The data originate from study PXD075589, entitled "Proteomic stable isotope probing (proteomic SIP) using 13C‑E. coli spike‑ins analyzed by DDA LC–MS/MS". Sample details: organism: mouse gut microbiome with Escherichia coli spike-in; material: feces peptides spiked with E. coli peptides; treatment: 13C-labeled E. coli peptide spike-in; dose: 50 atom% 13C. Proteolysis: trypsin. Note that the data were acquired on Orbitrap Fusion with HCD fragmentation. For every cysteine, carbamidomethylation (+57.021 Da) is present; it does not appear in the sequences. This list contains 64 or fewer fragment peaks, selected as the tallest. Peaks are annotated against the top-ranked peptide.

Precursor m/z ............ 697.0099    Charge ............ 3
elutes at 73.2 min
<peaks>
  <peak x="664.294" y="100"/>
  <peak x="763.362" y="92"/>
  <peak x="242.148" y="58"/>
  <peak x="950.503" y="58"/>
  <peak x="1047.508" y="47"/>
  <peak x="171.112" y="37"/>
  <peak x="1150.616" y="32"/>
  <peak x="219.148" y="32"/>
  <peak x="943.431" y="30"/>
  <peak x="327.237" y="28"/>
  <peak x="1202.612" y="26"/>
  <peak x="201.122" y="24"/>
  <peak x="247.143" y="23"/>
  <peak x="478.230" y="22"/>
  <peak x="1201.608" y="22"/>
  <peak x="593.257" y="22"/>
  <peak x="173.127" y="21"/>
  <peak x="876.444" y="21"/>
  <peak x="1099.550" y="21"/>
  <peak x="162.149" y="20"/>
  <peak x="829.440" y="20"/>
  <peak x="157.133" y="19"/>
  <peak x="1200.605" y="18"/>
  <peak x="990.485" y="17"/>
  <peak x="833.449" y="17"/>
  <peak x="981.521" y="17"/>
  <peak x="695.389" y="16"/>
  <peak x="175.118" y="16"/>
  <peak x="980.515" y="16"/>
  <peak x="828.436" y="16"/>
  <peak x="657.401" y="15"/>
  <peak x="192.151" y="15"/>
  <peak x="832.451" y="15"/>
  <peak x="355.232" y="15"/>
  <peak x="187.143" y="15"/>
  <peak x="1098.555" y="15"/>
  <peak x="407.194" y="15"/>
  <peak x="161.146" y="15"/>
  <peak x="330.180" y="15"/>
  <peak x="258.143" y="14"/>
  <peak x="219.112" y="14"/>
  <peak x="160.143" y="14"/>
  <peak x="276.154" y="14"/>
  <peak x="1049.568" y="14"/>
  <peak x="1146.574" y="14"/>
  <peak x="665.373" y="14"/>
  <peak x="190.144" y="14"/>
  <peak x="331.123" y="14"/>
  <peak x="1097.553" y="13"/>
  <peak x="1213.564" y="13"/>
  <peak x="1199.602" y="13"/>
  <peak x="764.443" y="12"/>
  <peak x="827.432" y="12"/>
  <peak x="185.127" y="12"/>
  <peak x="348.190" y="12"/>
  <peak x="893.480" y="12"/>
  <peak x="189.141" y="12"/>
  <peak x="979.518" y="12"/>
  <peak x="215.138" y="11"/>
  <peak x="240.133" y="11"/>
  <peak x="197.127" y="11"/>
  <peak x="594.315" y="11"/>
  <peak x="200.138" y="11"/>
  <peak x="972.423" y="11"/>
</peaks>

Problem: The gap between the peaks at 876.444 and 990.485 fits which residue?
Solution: The difference is 114.041, which corresponds to asparagine (N), residue mass 114.043.

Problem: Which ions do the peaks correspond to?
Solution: [(276.15, "y2 +EK"), (407.19, "y3 +M"), (478.23, "y4 +A"), (593.26, "y5 +D"), (664.29, "y6 +A"), (763.36, "y7 +V"), (876.44, "y8 +L"), (990.49, "y9 +N"), (1047.51, "y10 +G"), (1146.57, "y11 +V"), (171.11, "b2 +VA"), (242.15, "b3 +A"), (355.23, "b4 +I"), (943.43, "b10"), (1213.56, "b13 +VGN"), (258.14, "y2-H2O"), (327.24, "a4"), (331.12, "internal-SAGD")]

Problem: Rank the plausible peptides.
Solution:
  VAAISAGDEEVGNLVADAMEK	confident, 99%

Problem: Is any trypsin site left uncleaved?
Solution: Missed cleavages: none.

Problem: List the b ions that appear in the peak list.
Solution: b2, b3, b4, b10 and b13.

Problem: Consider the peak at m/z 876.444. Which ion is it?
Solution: Peak m/z 876.444 -> y8: the last 8 residues (LVADAMEK), charge 1+.

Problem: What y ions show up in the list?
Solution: y2, y3, y4, y5, y6, y7, y8, y9, y10 and y11.